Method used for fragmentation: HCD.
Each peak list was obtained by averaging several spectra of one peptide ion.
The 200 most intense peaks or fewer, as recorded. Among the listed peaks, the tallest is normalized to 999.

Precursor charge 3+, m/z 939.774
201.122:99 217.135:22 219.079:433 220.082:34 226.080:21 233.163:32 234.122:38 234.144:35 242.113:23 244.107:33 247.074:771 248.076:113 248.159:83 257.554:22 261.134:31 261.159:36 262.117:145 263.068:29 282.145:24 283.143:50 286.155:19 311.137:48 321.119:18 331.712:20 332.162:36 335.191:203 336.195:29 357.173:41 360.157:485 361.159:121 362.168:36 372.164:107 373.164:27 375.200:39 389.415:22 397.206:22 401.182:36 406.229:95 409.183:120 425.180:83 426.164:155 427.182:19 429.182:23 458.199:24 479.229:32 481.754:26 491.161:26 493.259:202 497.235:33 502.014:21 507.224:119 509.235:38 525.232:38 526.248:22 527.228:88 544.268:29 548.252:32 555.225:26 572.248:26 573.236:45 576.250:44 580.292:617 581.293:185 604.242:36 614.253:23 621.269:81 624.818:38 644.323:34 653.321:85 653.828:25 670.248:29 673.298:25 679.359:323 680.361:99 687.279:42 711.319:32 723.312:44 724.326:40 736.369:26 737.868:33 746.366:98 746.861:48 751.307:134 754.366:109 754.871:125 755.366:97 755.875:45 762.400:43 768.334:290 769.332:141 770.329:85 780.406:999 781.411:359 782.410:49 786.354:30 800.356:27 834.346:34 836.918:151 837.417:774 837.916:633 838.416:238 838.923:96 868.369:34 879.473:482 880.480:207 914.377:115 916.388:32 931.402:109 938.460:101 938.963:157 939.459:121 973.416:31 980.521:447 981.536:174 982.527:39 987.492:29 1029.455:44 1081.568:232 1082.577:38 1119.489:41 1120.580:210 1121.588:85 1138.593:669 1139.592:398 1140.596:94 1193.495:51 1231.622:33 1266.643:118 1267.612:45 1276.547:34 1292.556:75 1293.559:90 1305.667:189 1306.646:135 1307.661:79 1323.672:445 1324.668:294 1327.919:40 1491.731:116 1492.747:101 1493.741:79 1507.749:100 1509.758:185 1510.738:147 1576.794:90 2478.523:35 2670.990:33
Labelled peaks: 201.12 internal TV, 219.08 a2, 220.08 a2 13C, 233.16 internal IF-CO, 234.12 internal FN-CO, 247.07 b2, 248.08 b2 13C, 248.16 y2, 261.16 internal IF, 262.12 internal FN, 283.14 internal FY-CO, 311.14 internal FY, 332.16 a3, 335.19 y3, 336.20 y3 13C, 360.16 b3, 361.16 b3 13C, 362.17 internal FDV, 375.20 internal IFN, 406.23 y4, 409.18 internal FNF, 425.18 internal NFY, 426.16 internal YFD, 458.20 internal FYF, 479.23 a4, 481.75 y10-H2O²⁺, 493.26 y5, 507.22 b4, 525.23 internal YFDV, 572.25 internal FNFY, 573.24 internal FYFD, 580.29 y6, 581.29 y6 13C, 604.24 b5-NH3, 621.27 b5, 624.82 y13-H2O²⁺, 679.36 y7, 680.36 y7 13C, 751.31 b6-NH3, 754.37 y15-H2O²⁺, 754.87 y15-H2O²⁺ 13C, 755.37 y15-H2O²⁺ 13C2, 755.88 y15-H2O²⁺ 13C3, 762.40 y8-H2O, 768.33 b6, 769.33 b6 13C, 770.33 b6 13C2, 780.41 y8, 781.41 y8 13C, 782.41 y8 13C2, 879.47 y9, 880.48 y9 13C, 914.38 b7-NH3, 931.40 b7, 980.52 y10, 981.54 y10 13C, 982.53 y10 13C2, 1081.57 y11, 1082.58 y11 13C, 1120.58 y12-H2O, 1121.59 y12-H2O 13C, 1138.59 y12, 1139.59 y12 13C, 1140.60 y12 13C2, 1193.50 b9, 1266.64 y13, 1292.56 b10, 1293.56 b10 13C, 1305.67 y14-H2O, 1306.65 y14-NH3, 1307.66 y14-NH3 13C, 1323.67 y14, 1324.67 y14 13C
Match: DMIFNFYFDVW(+15.99)GQGTTVTVSSASTK
Confidence: 99%
Modifications: oxidation on W11 | Formula: C128H185N29O41S | Theoretical neutral mass: 2816.3003 Da | Cleavages seen: 21 of 24